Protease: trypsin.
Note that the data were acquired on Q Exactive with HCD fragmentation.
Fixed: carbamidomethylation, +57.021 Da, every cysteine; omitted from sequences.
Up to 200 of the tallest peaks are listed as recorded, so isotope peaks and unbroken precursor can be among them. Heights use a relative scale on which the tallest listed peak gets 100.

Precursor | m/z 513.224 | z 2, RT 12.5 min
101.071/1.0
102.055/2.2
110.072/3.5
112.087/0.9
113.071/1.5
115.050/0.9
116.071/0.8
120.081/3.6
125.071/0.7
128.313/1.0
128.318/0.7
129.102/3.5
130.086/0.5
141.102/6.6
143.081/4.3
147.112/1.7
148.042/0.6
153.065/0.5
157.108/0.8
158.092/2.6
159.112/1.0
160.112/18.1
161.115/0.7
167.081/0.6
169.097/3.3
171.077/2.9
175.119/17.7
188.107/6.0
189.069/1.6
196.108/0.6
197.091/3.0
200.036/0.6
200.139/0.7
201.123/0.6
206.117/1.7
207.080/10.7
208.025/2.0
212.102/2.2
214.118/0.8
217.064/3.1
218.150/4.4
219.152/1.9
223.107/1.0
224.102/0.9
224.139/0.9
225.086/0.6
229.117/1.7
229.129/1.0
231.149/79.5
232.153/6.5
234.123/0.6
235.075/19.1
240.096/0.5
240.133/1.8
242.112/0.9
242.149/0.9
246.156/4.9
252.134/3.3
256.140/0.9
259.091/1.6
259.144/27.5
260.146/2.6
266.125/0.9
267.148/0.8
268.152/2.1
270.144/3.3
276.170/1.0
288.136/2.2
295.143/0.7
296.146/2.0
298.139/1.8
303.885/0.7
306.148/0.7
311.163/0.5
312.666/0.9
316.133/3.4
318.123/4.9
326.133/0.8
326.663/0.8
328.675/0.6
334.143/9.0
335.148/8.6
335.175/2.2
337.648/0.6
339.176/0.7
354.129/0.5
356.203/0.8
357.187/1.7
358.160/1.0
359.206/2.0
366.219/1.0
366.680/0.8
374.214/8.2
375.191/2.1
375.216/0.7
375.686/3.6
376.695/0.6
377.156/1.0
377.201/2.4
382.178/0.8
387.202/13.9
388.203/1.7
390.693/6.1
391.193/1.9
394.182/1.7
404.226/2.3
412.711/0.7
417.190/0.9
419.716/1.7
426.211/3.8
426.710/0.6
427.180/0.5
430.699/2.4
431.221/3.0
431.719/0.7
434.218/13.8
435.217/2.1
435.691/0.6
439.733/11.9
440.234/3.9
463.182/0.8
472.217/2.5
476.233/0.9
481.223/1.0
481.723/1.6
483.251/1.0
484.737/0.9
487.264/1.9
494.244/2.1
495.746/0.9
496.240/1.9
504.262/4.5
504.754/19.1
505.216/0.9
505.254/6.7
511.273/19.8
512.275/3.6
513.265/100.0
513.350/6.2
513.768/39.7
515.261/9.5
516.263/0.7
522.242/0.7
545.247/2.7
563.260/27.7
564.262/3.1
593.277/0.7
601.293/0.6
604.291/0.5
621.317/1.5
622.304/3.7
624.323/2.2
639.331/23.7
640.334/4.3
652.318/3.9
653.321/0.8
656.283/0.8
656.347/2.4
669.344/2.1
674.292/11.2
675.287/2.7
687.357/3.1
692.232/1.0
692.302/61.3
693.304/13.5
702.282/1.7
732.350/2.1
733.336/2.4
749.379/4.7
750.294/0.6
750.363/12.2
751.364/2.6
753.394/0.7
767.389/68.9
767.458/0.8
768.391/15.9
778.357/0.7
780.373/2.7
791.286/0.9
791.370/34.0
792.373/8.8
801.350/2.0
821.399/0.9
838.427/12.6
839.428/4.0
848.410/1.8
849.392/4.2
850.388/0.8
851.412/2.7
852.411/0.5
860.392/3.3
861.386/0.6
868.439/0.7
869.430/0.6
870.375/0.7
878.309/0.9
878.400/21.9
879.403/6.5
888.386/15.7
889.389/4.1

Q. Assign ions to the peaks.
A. 175.12 y(1) +R, 434.22 y(3) +VC, 563.26 y(4) +E, 692.30 y(5) +E, 791.37 y(6) +V, 878.40 y(7) +S, 235.08 b(2) +M[Oxidation]S, 334.14 b(3) +V, 463.18 b(4) +E, 157.11 y(1)-H2O, 158.09 y(1)-NH3, 318.12 y(2)-NH3, 417.19 y(3)-NH3, 545.25 y(4)-H2O, 674.29 y(5)-H2O, 337.65 y(5)-H2O 2+, 860.39 y(7)-H2O, 430.70 y(7)-H2O 2+, 171.08 b(2)-CH4SO, 217.06 b(2)-H2O, 270.14 b(3)-CH4SO, 316.13 b(3)-H2O, 207.08 a(2), 306.15 a(3), 481.22 parent-CH4SO 2+, 358.16 internal VEE, 102.06 imm E, 112.09 imm R-NH3, 435.22 y(3) isotope, 564.26 y(4) isotope, 693.30 y(5) isotope, 792.37 y(6) isotope, 879.40 y(7) isotope

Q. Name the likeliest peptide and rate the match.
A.
* M[Oxidation]SVEEVCR | 0.99

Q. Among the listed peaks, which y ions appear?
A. y1, y3, y4, y5, y6 and y7.

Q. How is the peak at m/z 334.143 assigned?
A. m/z 334.143 is due to b(3), that is, the first 3 residues (MSV), charge 1+.